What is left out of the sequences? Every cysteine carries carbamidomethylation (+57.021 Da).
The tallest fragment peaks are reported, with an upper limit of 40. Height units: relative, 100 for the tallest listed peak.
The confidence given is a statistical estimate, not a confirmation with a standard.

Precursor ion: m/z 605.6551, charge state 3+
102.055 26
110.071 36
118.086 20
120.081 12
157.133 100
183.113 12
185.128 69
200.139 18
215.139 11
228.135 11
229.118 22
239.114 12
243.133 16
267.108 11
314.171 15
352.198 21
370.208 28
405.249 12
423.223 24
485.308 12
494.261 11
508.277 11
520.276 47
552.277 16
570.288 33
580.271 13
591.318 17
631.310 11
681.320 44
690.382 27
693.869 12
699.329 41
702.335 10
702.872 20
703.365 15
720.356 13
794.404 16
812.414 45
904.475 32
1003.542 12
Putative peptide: AIEPPPLDAVIEAEHTL
Estimated confidence: confident, 99%
PTMs: none; Molecular formula: C82H131N19O27; Calculated mass: 1813.9462 Da; Taxon: Homo sapiens; Specificity: one end was not made by the enzyme; Residues whose order the peaks leave open: A1-I2, P6-A9, A13-E14, H15-L17
Peak annotations: a2 at 157.133, b2 at 185.128, int PPPLD at 520.276, y7 at 812.414, y6-H2O at 681.320, y6 at 699.329, immonium H at 110.071, y5 at 570.288, b9 at 904.475, y3 at 370.208, immonium E at 102.055, int PPLD at 423.223, int LD at 229.118, y3-H2O at 352.198, y13++ at 702.872, y7-H2O at 794.404, int IE at 243.133, y5-H2O at 552.277, b3 at 314.171, b10 at 1003.542, y13-H2O++ at 693.869, int HT at 239.114, int PPPL at 405.249, b5 at 508.277, int EH at 267.108, y2-H2O at 215.139, int PPLDA at 494.261

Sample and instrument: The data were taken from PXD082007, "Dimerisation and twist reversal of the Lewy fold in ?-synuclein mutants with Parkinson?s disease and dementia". This sample is of Homo sapiens origin. The peptides result from digestion with trypsin. Ions fragmented via HCD.